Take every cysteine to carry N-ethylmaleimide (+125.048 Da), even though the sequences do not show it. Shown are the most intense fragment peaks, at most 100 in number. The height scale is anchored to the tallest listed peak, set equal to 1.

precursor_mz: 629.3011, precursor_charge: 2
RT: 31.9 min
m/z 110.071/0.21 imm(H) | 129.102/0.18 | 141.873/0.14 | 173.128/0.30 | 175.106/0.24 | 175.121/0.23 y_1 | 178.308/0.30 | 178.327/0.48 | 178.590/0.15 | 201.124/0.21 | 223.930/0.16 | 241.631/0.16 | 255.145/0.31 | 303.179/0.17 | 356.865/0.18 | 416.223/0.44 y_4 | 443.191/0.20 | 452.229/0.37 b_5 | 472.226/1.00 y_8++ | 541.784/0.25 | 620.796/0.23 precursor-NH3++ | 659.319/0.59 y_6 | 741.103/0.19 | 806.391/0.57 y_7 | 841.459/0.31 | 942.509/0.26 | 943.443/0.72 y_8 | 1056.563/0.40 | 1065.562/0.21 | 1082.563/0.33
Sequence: SGGIHFNEPSGR [probable]
Monoisotopic mass: 1256.5898 Da | Explained intensity: 46% | Bonds covered: 5 of 11 | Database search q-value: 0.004 | Observed mass: 1256.588 Da | Order taken from the database: S1-I4, N7-E8, P9-G11

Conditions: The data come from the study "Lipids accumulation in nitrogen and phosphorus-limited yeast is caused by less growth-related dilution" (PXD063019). The study's record names Yarrowia lipolytica and Rhodotorula toruloides. Conditions of this sample: strain: IFO0880; material: cells; method: label-free data-dependent acquisition, Orbitrap Fusion Lumos. Proteins were digested with trypsin. Fragmentation was done with HCD.